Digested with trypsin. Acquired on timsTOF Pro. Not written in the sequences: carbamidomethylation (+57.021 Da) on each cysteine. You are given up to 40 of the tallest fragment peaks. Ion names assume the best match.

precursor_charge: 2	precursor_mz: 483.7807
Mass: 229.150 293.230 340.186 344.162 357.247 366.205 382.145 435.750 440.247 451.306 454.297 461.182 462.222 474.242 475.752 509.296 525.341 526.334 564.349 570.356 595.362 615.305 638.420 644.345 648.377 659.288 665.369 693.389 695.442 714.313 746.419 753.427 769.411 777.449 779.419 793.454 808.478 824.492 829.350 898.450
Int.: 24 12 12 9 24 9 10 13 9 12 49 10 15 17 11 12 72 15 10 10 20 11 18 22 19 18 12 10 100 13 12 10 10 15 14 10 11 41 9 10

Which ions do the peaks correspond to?
357.247 is y3; 454.297 is y4; 525.341 is y5; 638.420 is y6; 695.442 is y7; 824.492 is y8

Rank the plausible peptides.
AAEGIAPKPL
Confidence: very high

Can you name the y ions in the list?
y3, y4, y5, y6, y7 and y8.

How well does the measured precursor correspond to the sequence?
Against the calculated m/z of 483.7846, the error is -8.0 ppm.